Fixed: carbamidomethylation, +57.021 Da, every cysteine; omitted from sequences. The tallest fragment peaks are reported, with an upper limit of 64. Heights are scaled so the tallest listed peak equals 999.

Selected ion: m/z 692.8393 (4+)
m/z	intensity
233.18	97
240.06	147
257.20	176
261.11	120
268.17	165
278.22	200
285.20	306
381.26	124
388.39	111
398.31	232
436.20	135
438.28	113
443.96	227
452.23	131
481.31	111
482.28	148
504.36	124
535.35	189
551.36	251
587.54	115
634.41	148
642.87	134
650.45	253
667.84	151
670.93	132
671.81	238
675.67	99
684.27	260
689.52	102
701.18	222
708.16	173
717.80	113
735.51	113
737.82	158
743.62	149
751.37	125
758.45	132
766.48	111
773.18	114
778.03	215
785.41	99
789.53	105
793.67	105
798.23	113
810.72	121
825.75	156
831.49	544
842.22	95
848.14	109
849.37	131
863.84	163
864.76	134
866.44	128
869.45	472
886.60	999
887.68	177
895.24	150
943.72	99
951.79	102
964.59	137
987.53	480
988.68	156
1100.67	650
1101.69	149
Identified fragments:
- 452.23: y4
- 650.45: y6
- 751.37: y7
- 866.44: y8
- 717.80: y13^2+
- 831.49: y21^3+
- 869.45: y22^3+
- 278.22: b2
- 438.28: b3
- 964.59: b7
- 895.24: b14^2+
- 551.36: y5 or b4
- 1100.67: b18-H2O^2+ or y19-H2O^2+
Peptide call: YNCLNWLEKNKDPLNDTVVSAM(+15.99)K (0.95) / YNCLNW(+15.99)LEKNKDPLNDTVVSAMK (0.05)
Too few site-determining ions to place the modification firmly.
Modifications: oxidation on M22
Formula: C120H190N32O39S2
Share of listed intensity explained: 27%
Cleavages seen: 10 of 22

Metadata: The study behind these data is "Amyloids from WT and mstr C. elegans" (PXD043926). The sample was obtained from Caenorhabditis elegans. Sample conditions: strain: N2; genotype: wild type; material: whole worms; time: young adult; extract: amyloid enrichment (water-recovered, NaCl-precipitated insoluble fraction). Cleavage enzyme: trypsin. The spectra come from Orbitrap Fusion Lumos, and fragmentation was by HCD. Fragment tolerance: 0.5 m/z.